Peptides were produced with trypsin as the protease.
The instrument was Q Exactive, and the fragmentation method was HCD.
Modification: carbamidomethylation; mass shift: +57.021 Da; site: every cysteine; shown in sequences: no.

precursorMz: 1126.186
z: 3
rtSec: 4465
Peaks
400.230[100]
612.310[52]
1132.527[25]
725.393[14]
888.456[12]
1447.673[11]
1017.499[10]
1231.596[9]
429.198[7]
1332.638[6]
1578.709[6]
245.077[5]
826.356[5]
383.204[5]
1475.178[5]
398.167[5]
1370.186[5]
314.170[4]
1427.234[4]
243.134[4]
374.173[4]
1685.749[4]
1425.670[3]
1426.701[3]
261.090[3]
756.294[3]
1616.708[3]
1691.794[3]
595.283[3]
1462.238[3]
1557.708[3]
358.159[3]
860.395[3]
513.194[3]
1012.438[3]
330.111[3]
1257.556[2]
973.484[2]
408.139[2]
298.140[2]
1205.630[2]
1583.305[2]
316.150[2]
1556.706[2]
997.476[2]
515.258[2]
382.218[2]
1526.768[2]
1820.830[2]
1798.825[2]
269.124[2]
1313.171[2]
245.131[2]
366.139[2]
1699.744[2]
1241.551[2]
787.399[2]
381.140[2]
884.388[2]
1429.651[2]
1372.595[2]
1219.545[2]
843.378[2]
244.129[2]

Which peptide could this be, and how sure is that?
1) ALEDPNGEWGDKIMELMDTVDEYIPDPQR, secure, 99%

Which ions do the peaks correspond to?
{"y3": 400.23, "y4": 515.26, "y5": 612.31, "y6": 725.39, "y7": 888.46, "y8": 1017.50, "y9": 1132.53, "y10": 1231.60, "y11": 1332.64, "y12": 1447.67, "y13": 1578.71, "y14": 1691.79, "y15": 1820.83, "b3": 314.17, "b4": 429.20, "b8": 826.36, "b9": 1012.44, "b13": 1425.67, "b14": 1556.71, "b15": 1685.75, "b15++": 843.38, "b16": 1798.83, "y3-H2O": 382.22, "y3-NH3": 383.20, "y5-NH3": 595.28, "y12-H2O": 1429.65, "int(LE)": 243.13, "int(DK)": 244.13, "int(ED)": 245.08, "int(IM)": 245.13, "int(ME)": 261.09, "int(PNG)": 269.12, "int(DTV-H2O)": 298.14, "int(DTV)": 316.15, "int(LED)": 358.16, "int(IME)": 374.17, "int(PNGE)": 398.17, "int(DEY)": 408.14, "b14 M+1": 1557.71}

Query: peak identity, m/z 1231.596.
Peak m/z 1231.596 -> y10: the last 10 residues (VDEYIPDPQR), charge 1+.

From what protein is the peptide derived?
Elongation factor Tu (tuf, C7GG86), residues 177 to 205.

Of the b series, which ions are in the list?
b3, b4, b8, b9, b13, b14, b15 and b16.

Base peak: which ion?
That peak, m/z 400.230, is y3: the last 3 residues (PQR), charge 1+.